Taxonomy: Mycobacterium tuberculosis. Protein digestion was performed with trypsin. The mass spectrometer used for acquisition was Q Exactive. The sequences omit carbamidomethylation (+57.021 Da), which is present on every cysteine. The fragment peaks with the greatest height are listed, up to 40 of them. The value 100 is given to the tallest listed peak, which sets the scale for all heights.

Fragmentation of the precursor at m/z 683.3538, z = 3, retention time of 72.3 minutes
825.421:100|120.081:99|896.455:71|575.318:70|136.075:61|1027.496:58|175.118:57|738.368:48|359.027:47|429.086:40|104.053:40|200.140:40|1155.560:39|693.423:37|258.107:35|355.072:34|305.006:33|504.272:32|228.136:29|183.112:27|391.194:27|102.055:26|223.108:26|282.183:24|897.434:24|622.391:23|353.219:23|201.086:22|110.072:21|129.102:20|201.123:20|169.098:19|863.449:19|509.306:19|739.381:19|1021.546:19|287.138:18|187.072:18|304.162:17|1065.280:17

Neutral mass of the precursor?
The neutral mass is 2047.040 Da, from (m/z − 1.00728) × 3.

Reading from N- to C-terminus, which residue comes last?
Arginine, R.

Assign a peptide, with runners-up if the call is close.
QVLPALAAEGAMASYALSER
P(correct): 99%

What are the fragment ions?
y1 at 175.118; y2 at 304.162; y3 at 391.194; y4 at 504.272; y5 at 575.318; y6 at 738.368; y7 at 825.421; y8 at 896.455; y9 at 1027.496; y11 at 1155.560; b2 at 228.136; b5 at 509.306; b6 at 622.391; b7 at 693.423; y2-NH3 at 287.138; a2 at 200.140; internal-PA at 169.098; internal-LS-H2O at 183.112; internal-EG at 187.072; internal-AE at 201.086; internal-LS at 201.123; internal-AEG at 258.107; internal-LPA at 282.183; internal-PALA at 353.219; imm. E at 102.055; imm. M at 104.053; imm. Y at 136.075

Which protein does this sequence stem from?
Probable acyl-CoA dehydrogenase FadE25 (fadE25, P9WQG1), residues 118 to 137.

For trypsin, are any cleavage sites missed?
Missed cleavages: none.